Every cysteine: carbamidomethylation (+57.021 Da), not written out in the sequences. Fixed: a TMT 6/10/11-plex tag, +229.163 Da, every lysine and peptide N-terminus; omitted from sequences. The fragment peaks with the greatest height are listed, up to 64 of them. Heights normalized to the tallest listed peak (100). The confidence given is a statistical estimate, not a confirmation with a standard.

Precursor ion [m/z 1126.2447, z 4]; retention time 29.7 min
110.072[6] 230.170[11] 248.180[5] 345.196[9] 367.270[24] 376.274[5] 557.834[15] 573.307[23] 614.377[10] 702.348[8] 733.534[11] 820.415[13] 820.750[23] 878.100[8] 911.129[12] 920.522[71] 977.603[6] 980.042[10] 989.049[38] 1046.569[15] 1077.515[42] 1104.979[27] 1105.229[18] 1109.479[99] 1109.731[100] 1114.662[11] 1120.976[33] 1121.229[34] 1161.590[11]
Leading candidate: DLDEM[+15.9949]DDDDDDDDVGDHDDDHPGMEVVLHEDKK with an M+3 precursor, probability 90%
Formula: C175[13C]12H283N44[15N]3O77S2 | Calculated mass: 4497.9429 Da | Matched intensity: 55% | Cleavages seen: 13 of 32 | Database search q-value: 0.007 | Neutral mass: 4500.950 Da (M+3 peak) | Order not shown by the fragments: L2-D3, M5-D16, P22-V27, E30-D31
Ion assignments:
920.522 → y_12²⁺
989.049 → y_13²⁺
1121.229 → precursor-NH3⁴⁺
1120.976 → precursor-H2O⁴⁺
367.270 → y_2²⁺
573.307 → b_3
820.750 → y_17³⁺ 13C
1046.569 → y_14²⁺
557.834 → y_5²⁺
820.415 → y_17³⁺
1161.590 → y_16²⁺
1114.662 → y_5
230.170 → intact tag
733.534 → y_2
980.042 → y_13-H2O²⁺
614.377 → y_6²⁺
345.196 → b_1
702.348 → b_4
977.603 → y_4
110.072 → imm H
376.274 → y_1

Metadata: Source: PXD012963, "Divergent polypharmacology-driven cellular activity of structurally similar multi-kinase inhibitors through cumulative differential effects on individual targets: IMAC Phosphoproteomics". Derived from Homo sapiens. Recorded for this sample: strain: NCI-H1155; material: cells; health: lung cancer cell line; dose: 1 µM; time: 3 h; extract: IMAC phosphopeptide enrichment; tmt channels: DMSO vehicle, foretinib, cabozantinib (duplicates each). enzyme=trypsin. Data acquired on Q Exactive.